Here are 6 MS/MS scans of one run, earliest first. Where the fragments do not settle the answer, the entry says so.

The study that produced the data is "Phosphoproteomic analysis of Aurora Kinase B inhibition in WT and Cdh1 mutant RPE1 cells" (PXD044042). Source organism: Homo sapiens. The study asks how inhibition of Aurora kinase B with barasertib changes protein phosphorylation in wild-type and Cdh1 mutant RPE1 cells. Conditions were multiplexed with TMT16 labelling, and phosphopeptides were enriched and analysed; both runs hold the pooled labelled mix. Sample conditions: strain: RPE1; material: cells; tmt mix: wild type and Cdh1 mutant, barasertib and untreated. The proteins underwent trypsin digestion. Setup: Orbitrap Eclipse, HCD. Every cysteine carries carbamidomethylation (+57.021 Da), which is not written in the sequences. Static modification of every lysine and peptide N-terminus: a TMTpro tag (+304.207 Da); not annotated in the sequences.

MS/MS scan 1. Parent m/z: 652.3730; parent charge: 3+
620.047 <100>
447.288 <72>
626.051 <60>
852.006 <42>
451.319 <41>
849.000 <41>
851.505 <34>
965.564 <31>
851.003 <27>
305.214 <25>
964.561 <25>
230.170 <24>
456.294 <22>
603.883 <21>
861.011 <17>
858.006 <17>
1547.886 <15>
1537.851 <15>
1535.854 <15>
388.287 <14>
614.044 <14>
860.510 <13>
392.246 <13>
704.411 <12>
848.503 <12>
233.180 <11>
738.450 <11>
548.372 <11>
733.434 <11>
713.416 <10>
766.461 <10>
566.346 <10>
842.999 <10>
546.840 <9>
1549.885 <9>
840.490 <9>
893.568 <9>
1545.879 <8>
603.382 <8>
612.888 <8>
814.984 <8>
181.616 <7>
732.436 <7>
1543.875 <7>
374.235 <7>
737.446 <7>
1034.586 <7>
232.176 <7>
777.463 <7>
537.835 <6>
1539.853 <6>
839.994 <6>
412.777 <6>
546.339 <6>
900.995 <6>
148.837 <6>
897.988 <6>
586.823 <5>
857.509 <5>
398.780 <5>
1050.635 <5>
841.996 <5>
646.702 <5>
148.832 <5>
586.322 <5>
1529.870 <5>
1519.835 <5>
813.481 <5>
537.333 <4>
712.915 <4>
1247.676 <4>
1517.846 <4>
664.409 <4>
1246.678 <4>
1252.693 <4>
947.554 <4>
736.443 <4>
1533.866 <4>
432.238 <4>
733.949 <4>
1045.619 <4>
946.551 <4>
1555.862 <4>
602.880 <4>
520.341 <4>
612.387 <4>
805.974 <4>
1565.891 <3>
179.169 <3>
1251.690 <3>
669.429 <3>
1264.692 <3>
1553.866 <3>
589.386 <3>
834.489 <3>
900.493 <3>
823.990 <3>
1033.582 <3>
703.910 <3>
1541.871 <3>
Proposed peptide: SKS[Phospho]PTISDK - 99%
Matched intensity: 22% | Organism: Homo sapiens | Precursor neutral mass: 1954.097 Da | Stretches of unproven order: P4-T5, I6-S7
Peak annotations: 447.288 is b3-H3PO4++ | 451.319 is y1+ | 305.214 is tag ion | 964.561 is y6+ | 392.246 is b1+ | 766.461 is y4+ | 566.346 is y2+ | 893.568 is b3-H3PO4+ | 412.777 is b2++ | 546.339 is b5-H3PO4++ | 586.823 is b5-H2O++ 13C | 646.702 is parent-NH3+++ | 586.322 is b5-H2O++ | 947.554 is y6-H2O+ 13C | 946.551 is y6-H2O+ | 602.880 is b6-H3PO4++ | 1033.582 is y7-H3PO4+ | 703.910 is b8-H3PO4++

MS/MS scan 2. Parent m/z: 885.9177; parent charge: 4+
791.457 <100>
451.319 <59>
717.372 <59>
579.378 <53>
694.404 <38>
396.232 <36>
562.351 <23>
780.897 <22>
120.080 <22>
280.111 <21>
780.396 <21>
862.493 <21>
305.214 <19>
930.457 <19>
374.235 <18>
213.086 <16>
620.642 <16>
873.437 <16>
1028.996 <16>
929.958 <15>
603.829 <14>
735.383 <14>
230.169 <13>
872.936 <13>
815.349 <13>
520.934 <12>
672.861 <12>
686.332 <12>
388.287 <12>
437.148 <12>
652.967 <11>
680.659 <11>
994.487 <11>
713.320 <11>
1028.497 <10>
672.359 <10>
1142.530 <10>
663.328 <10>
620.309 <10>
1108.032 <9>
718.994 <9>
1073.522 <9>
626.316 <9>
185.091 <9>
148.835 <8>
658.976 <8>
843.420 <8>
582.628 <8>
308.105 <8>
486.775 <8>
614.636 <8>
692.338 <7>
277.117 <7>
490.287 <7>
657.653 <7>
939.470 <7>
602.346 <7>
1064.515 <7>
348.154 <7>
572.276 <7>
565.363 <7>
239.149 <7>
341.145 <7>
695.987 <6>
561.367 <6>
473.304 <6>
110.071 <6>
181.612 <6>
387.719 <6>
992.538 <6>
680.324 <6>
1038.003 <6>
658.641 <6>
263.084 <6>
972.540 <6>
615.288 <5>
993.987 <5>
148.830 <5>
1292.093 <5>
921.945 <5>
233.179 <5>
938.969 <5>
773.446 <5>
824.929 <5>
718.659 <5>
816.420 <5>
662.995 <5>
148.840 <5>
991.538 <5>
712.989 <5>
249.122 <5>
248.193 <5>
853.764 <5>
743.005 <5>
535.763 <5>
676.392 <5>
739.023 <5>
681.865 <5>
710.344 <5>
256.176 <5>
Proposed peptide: S[Phospho]VEDVRPHHTDANNQSACFEAPDQK - 99%
Matched intensity: 65% | Organism: Homo sapiens | Precursor neutral mass: 3539.642 Da | Stretches of unproven order: S1-D4, V5-R6, P7-N14, Q15-F19
Peak annotations: 791.457 is y4+ | 451.319 is y1+ | 717.372 is b4-H3PO4+ | 579.378 is y2+ | 694.404 is y3+ | 396.232 is y4++ | 562.351 is y2-NH3+ | 780.897 is b11-H3PO4++ 13C | 120.080 is Imm-F | 280.111 is CF-CO internal | 780.396 is b11-H3PO4++ | 862.493 is y5+ | 305.214 is tag ion | 930.457 is b14-H3PO4++ 13C | 213.086 is PD internal | 873.437 is b13-H3PO4++ 13C | 929.958 is b14-H3PO4++ | 603.829 is b8-H3PO4++ | 872.936 is b13-H3PO4++ | 815.349 is b4+ | 672.861 is b9-H3PO4++ 13C | 437.148 is CFE internal | 652.967 is b14+++ | 994.487 is b15-H3PO4++ 13C | 672.359 is b9-H3PO4++ | 185.091 is PD-CO internal | 308.105 is CF internal | 486.775 is b6-H3PO4++ | 277.117 is FE internal | 490.287 is VRPH internal | 602.346 is b3-H3PO4+ | 348.154 is FEA internal | 341.145 is PDQ internal | 561.367 is y2-H2O+ | 473.304 is b2-H3PO4+ | 110.071 is Imm-H | 387.719 is y4-NH3++ | 992.538 is y6+ 13C | 972.540 is b6-H3PO4+ | 993.987 is b15-H3PO4++ | 773.446 is y4-H2O+ | 991.538 is y6+ | 249.122 is FE-CO internal | 535.763 is b6++ | 676.392 is y3-H2O+ | 256.176 is VR internal

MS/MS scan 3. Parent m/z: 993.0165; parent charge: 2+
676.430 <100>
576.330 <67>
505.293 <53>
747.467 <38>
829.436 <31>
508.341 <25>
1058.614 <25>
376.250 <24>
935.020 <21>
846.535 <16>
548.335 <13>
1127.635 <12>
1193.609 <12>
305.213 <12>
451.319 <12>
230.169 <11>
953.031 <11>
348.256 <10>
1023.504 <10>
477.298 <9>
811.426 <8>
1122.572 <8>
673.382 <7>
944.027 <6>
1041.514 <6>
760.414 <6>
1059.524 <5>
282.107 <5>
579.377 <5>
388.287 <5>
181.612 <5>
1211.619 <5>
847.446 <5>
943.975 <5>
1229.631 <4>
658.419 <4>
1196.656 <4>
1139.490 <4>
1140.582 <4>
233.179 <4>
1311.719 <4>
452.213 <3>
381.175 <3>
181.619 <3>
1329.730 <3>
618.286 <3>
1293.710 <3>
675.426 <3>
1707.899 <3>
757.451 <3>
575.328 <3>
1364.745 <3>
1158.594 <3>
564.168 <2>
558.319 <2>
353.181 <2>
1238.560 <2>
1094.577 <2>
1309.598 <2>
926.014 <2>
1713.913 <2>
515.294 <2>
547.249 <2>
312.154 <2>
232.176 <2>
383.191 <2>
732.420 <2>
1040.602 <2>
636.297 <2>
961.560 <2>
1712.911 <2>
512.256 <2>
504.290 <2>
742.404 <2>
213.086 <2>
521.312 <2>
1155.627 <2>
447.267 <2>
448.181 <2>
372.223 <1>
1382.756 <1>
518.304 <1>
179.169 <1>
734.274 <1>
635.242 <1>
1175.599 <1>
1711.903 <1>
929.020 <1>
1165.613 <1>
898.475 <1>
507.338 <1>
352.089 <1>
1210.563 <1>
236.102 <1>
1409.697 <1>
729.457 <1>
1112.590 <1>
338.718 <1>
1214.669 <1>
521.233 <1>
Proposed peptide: AEAPSS[Phospho]PDVAPAGK - 99%
Matched intensity: 72% | Organism: Homo sapiens | Precursor neutral mass: 1984.018 Da | Stretches of unproven order: none
Peak annotations: 676.430 is y4+ | 576.330 is b3+ | 505.293 is b2+ | 747.467 is y5+ | 829.436 is b6-H3PO4+ | 508.341 is y2+ | 1058.614 is y8+ | 376.250 is b1+ | 846.535 is y6+ | 548.335 is a3+ | 1127.635 is y9-H3PO4+ | 305.213 is tag ion | 451.319 is y1+ | 348.256 is a1+ | 477.298 is a2+ | 673.382 is b4+ | 944.027 is parent-H3PO4++ | 1041.514 is b8-H3PO4+ | 760.414 is b5+ | 579.377 is y3+ | 1211.619 is b10-H3PO4+ | 658.419 is y4-H2O+ | 1139.490 is b8+ | 1140.582 is b9-H3PO4+ | 1311.719 is y11-H3PO4+ | 564.168 is PSS[Phospho]PD internal | 558.319 is b3-H2O+ | 1238.560 is b9+ | 1309.598 is b10+ | 312.154 is PDV internal | 383.191 is PDVA internal | 732.420 is a5+ | 1040.602 is y8-H2O+ | 961.560 is y7+ | 742.404 is b5-H2O+ | 213.086 is PD internal | 1382.756 is y12-H3PO4+ | 352.089 is PSS[Phospho] internal | 1210.563 is a9+ | 1409.697 is y11+ | 1214.669 is y10-H3PO4+

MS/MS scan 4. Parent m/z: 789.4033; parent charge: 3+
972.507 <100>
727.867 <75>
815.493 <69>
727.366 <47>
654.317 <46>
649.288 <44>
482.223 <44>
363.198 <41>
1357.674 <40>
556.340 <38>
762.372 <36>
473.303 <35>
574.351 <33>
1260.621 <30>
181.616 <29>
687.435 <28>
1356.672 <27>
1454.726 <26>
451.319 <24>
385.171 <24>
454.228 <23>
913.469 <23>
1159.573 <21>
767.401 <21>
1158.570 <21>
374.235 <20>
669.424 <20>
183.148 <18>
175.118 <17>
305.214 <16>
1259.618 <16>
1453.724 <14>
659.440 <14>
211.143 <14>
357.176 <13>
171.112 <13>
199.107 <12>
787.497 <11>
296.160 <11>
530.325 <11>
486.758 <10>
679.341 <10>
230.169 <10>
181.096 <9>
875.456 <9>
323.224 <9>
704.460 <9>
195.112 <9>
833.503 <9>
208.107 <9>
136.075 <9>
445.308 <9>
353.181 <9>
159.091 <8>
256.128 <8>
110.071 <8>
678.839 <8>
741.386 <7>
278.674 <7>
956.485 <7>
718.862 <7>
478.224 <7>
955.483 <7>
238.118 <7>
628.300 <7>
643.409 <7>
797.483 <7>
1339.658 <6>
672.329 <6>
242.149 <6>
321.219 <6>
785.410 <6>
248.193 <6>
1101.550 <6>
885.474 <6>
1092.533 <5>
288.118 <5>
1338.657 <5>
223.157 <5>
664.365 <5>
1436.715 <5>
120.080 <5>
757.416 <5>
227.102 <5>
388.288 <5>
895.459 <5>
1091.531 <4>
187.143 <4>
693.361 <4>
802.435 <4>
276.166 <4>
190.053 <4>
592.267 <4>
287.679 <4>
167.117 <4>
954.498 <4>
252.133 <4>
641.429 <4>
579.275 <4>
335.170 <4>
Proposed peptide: S[Phospho]VTIQPPTGEPLLGNDSTR - 99%
Matched intensity: 70% | Organism: Homo sapiens | Precursor neutral mass: 2365.188 Da | Stretches of unproven order: S1-T3
Peak annotations: 972.507 is y9+ | 727.867 is y14++ 13C | 815.493 is b5-H3PO4+ | 727.366 is y14++ | 654.317 is b3-H2O+ | 649.288 is y6+ | 482.223 is PPTGE internal | 363.198 is y3+ | 1357.674 is y13+ 13C | 762.372 is y7+ | 473.303 is b2-H3PO4+ | 574.351 is b3-H3PO4+ | 687.435 is b4-H3PO4+ | 1356.672 is y13+ | 385.171 is PTGE internal | 913.469 is b5+ | 1159.573 is y11+ 13C | 767.401 is b4-H2O+ | 1158.570 is y11+ | 183.148 is PL-CO internal | 175.118 is y1+ | 305.214 is tag ion | 1259.618 is y12+ | 1453.724 is y14+ | 211.143 is PL internal | 171.112 is LG internal | 199.107 is PT internal | 296.160 is PPT internal | 486.758 is y9++ | 679.341 is y13++ 13C | 181.096 is PT-H2O internal | 875.456 is y8+ | 195.112 is PP internal | 353.181 is PPTG internal | 256.128 is PTG internal | 678.839 is y13++ | 956.485 is y9-NH3+ 13C | 478.224 is y4+ | 955.483 is y9-NH3+ | 238.118 is PTG-H2O internal | 1339.658 is y13-H2O+ 13C | 672.329 is b3+ | 242.149 is IQ internal | 785.410 is b4+ | 1101.550 is y10+ | 885.474 is a5+ | 288.118 is TGE internal | 1338.657 is y13-H2O+ | 757.416 is a4+ | 227.102 is EP internal | 895.459 is b5-H2O+ | 276.166 is y2+ | 592.267 is y5+ | 167.117 is PP-CO internal | 954.498 is y9-H2O+ | 579.275 is PPTGEP internal

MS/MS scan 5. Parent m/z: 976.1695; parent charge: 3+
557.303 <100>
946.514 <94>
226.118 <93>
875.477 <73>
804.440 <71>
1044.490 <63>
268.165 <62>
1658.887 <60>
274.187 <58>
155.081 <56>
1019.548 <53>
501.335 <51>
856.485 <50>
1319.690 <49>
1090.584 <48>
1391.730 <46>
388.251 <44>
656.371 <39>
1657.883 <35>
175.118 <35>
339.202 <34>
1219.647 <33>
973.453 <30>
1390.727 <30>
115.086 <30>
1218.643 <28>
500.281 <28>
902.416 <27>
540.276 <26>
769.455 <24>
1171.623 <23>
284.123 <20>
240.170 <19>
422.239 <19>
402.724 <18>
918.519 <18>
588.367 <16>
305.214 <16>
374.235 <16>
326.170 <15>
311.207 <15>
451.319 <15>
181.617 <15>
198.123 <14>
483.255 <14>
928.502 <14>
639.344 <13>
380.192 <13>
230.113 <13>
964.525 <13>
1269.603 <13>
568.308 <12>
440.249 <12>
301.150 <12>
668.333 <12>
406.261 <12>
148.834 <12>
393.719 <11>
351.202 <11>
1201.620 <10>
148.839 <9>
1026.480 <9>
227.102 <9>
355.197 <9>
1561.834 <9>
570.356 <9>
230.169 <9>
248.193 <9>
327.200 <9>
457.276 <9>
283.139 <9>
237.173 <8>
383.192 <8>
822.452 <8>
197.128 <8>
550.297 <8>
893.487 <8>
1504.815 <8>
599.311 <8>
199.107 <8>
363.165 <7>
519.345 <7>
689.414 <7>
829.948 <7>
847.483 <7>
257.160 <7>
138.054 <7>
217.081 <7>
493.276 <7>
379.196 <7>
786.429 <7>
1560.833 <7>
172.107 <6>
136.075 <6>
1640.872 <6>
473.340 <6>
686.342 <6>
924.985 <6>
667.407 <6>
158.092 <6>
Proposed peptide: T[Phospho]LSTDAAPQPGLATQAYSLVGPEVR - 55%; TLS[Phospho]TDAAPQPGLATQAYSLVGPEVR - 40%
Same sequence; the site is what is uncertain.
Organism: Homo sapiens | Precursor neutral mass: 2925.487 Da
Peak annotations (best match): 557.303 is y5+ | 946.514 is b7-H3PO4+ | 226.118 is PQ internal | 875.477 is b6-H3PO4+ | 804.440 is b5-H3PO4+ | 1044.490 is b7+ | 268.165 is PGL internal | 1658.887 is y16+ 13C | 274.187 is y2+ | 155.081 is PG internal | 1019.548 is y9+ | 501.335 is b2-H3PO4+ | 856.485 is y8+ | 1319.690 is y12+ | 1090.584 is y10+ | 1391.730 is y13+ 13C | 656.371 is y6+ | 1657.883 is y16+ | 175.118 is y1+ | 339.202 is PGLA internal | 1219.647 is y11+ 13C | 973.453 is b6+ | 1390.727 is y13+ | 1218.643 is y11+ | 500.281 is y4+ | 902.416 is b5+ | 540.276 is y5-NH3+ | 769.455 is y7+ | 1171.623 is b9-H3PO4+ | 284.123 is GPE internal | 588.367 is b3-H3PO4+ | 305.214 is tag ion | 326.170 is PEV internal | 198.123 is PQ-CO internal | 483.255 is y4-NH3+ | 639.344 is y6-NH3+ | 380.192 is PQPG internal | 230.113 is TQ internal | 1269.603 is b9+ | 568.308 is PGLATQ internal | 440.249 is PGLAT internal | 301.150 is ATQ internal | 668.333 is b3-H2O+ | 1201.620 is y11-NH3+ | 1026.480 is b7-H2O+ | 227.102 is PE internal | 1561.834 is y15+ 13C | 283.139 is QPG internal | 383.192 is VGPE internal | 599.311 is b2+ | 199.107 is PE-CO internal | 363.165 is QAY internal | 689.414 is b4-H3PO4+ | 257.160 is y2-NH3+ | 217.081 is TD internal | 493.276 is PQPGL internal | 1560.833 is y15+ | 136.075 is Imm-Y | 1640.872 is y16-NH3+ | 686.342 is b3+ | 158.092 is y1-NH3+

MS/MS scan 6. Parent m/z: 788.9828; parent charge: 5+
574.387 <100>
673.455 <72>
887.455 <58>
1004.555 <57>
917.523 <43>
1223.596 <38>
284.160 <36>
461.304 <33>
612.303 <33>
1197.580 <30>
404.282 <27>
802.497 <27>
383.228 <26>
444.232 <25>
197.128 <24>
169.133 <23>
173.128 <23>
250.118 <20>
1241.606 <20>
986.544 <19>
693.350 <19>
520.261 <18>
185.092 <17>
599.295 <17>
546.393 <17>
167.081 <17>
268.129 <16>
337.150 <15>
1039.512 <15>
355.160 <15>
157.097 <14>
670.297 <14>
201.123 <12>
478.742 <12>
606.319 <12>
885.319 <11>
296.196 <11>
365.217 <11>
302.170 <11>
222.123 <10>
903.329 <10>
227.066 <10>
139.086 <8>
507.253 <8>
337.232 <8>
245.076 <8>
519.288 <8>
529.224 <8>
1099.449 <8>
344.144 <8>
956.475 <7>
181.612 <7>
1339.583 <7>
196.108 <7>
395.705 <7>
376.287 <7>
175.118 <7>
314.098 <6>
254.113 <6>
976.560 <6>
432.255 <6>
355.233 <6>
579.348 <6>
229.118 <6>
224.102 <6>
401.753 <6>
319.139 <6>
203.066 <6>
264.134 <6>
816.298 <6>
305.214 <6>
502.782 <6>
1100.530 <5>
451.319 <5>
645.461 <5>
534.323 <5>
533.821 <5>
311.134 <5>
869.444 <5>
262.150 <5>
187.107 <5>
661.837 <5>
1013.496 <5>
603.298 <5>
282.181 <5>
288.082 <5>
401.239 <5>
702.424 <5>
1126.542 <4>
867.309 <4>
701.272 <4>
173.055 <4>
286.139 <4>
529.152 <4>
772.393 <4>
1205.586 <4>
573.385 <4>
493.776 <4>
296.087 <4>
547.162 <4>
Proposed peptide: VGLVEDSPSTAGDGDDSPVVSLTVPSTS[Phospho]PPSSSGLSR - 90%
Matched intensity: 68% | Organism: Homo sapiens | Precursor neutral mass: 3939.878 Da | Stretches of unproven order: P8-V24, P25-S28, G34-L35
Peak annotations: 574.387 is b3+ | 673.455 is b4+ | 887.455 is y9+ | 1004.555 is b7+ | 917.523 is b6+ | 284.160 is SPV internal | 461.304 is b2+ | 404.282 is b1+ | 802.497 is b5+ | 383.228 is SPVV internal | 444.232 is y9++ | 197.128 is PV internal | 169.133 is PV-CO internal | 173.128 is SL-CO internal | 1241.606 is y13-H3PO4+ | 986.544 is b7-H2O+ | 693.350 is y7+ | 185.092 is SP internal | 546.393 is a3+ | 167.081 is SP-H2O internal | 268.129 is PST-H2O internal | 157.097 is SP-CO internal | 670.297 is y13++ | 201.123 is SL internal | 478.742 is y10-H3PO4++ | 606.319 is y6+ | 296.196 is PVV internal | 302.170 is SLT internal | 227.066 is ED-H2O internal | 245.076 is ED internal | 519.288 is y5+ | 529.224 is PSTAGD internal | 344.144 is VED internal | 956.475 is y10-H3PO4+ | 1339.583 is y13+ | 395.705 is y8++ | 376.287 is a1+ | 175.118 is y1+ | 976.560 is a7+ | 432.255 is y4+ | 229.118 is VE internal | 203.066 is DS internal | 305.214 is tag ion | 645.461 is a4+ | 869.444 is y9-H2O+ | 262.150 is y2+ | 187.107 is VS internal | 288.082 is DGD internal | 401.239 is VSLT internal | 173.055 is GD internal | 286.139 is PST internal | 772.393 is y8-H2O+